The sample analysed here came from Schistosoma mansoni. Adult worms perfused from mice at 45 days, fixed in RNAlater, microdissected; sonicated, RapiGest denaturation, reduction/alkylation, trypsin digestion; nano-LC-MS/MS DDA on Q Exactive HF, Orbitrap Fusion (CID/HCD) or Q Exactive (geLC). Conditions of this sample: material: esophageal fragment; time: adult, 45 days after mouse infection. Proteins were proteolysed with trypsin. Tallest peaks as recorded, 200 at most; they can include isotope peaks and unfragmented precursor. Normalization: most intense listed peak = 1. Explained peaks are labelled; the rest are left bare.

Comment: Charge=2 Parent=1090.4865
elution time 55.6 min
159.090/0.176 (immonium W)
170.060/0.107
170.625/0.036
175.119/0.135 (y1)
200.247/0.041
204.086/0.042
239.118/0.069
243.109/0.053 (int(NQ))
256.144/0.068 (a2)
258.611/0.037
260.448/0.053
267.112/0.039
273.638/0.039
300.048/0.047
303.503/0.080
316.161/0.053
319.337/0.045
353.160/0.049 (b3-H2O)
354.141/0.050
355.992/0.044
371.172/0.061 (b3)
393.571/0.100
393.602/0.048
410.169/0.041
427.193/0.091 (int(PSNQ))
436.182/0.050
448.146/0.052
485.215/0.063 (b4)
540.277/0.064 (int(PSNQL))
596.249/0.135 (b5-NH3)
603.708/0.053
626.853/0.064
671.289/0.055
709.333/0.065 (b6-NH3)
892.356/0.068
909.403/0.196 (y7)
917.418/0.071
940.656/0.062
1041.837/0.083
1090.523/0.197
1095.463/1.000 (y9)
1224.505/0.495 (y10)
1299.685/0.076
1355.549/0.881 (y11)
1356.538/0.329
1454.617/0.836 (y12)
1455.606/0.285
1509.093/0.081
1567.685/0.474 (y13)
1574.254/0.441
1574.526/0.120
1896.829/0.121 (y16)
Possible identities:
#1 WPSNQLVMEGENAQFNC[Carbamidomethyl]R: secure, 99%
Modifications: carbamidomethylation on C17
Molecular formula: C92H138N28O30S2
Theoretical neutral mass: 2178.9575 Da
Error: +0.4 ppm
Matched intensity: 62%
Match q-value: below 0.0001
Measured neutral mass: 2178.958 Da